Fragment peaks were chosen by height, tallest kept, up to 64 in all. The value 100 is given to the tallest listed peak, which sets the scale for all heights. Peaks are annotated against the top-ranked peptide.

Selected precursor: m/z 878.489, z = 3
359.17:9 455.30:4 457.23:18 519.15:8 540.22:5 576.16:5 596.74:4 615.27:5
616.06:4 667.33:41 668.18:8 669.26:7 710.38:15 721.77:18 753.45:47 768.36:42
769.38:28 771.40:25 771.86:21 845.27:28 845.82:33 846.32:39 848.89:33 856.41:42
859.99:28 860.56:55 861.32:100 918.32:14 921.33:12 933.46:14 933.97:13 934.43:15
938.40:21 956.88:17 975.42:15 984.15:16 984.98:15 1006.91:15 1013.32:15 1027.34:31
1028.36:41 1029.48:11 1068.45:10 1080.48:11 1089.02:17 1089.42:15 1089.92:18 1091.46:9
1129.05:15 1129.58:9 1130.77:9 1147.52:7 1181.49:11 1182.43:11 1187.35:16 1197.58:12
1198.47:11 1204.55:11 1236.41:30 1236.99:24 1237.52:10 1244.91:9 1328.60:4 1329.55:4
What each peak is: y(4) 457.23 | y(6) +PL 667.33 | y(7) +T 768.36 | y(9) +AV 938.40 | y(11) +NE 1181.49 | y(12) +F 1328.60 | y(19)(2+) 1089.92 | y(20)(2+) +D 1147.52 | y(21)(2+) +L 1204.55 | b(4) 455.30 | b(10)(2+) 596.74 | b(14)(2+) 848.89 | b(16)(2+) +AV 933.46 | b(17)(2+) +T 984.15 | b(19)(2+) +PL 1089.02 | b(21)(2+) +PV 1187.35 | y(6) isotope 668.18 | y(12) isotope 1329.55
Likeliest peptide: ILLDETHLKELFNEAVTPLPVNK
ID confidence: 99%
Modified residues: none
Monoisotopic mass: 2632.4476 Da
Cleavages seen: 11 of 22
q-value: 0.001
From protein: General transcription and DNA repair factor IIH subunit SSL1 (SSL1, Q04673)
Location: 290-312
Order taken from the database: E5-E10, N13-E14, A15-V16, P18-L19, P20-V21, N22-K23

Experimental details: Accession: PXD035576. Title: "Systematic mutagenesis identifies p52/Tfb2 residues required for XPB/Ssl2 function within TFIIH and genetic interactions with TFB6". The sample was prepared from Saccharomyces cerevisiae. Conditions of this sample: material: Rad3-protein A immunoprecipitate (TFIIH) from whole-cell extract; medium: CSM minus leucine; extract: IgG pull-down, TEV elution, trypsin digest. The peptides come from proteins digested with trypsin. The spectra were recorded on Orbitrap Eclipse. Expect fragment mass errors of up to 0.5 m/z.